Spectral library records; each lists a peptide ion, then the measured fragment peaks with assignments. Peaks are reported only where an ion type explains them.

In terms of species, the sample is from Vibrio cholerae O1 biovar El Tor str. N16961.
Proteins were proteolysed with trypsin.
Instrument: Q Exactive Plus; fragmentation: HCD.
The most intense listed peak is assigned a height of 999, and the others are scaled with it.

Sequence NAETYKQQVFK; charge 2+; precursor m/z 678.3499
101.0707	195	immonium Q
102.0546	243	immonium E
120.0805	408	immonium F
129.1017	999	y1-18
130.0857	365	y1-17
136.0751	546	immonium Y
147.1121	944	y1
158.0917	536	a2
186.0865	643	b2
294.1794	588	y2
315.1280	378	b3
576.8031	228	y9-18^2+
585.8077	211	y9^2+
621.3221	174	y10^2+
649.3661	198	y5
669.8298	183	p-17^2+
777.4624	332	y6
940.5190	299	y7
1041.5730	524	y8
1170.6112	434	y9
Assignment confidence: high

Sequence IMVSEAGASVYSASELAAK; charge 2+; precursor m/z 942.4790
129.1017	234	y1-18
136.0749	89	immonium Y
200.1393	72	y2-18
217.1360	546	a2
218.1493	115	y2
245.1308	999	b2
288.1177	120	int SEA
289.1858	98	y3
402.2694	117	y4
618.3464	302	y6
776.4062	339	y8
939.4732	790	y9
1125.5710	538	y11
1196.6013	242	y12
1253.6432	634	y13
1324.6650	473	y14
1540.7223	305	y16
Assignment confidence: high

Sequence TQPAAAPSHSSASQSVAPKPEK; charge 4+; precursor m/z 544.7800
101.0710	223	immonium Q
110.0710	262	immonium H
129.1017	353	y1-18
130.0854	84	y1-17
141.1017	413	int PA-28
147.1122	167	y1
169.0964	542	int PA
202.1175	105	a2
212.1018	124	b2-18
226.1539	304	int PK
227.1015	86	int PE
230.1125	999	b2
240.1331	422	int PAA
276.1531	57	y2
297.1905	88	int APK
311.1698	294	int PAAA
355.1955	71	y3-18
373.2059	722	y3
501.2969	84	y4
598.3530	644	y5
669.3908	515	y6
768.4661	158	y7
818.9147	187	y16^2+
855.4920	381	y8
889.9472	102	y18^2+
890.4494	130	y18^2+ M+1
925.4578	81	y19^2+
983.5424	80	y9
1070.5771	116	y10
1141.5977	38	y11
1228.6377	88	y12
1315.6724	146	y13
Assignment confidence: high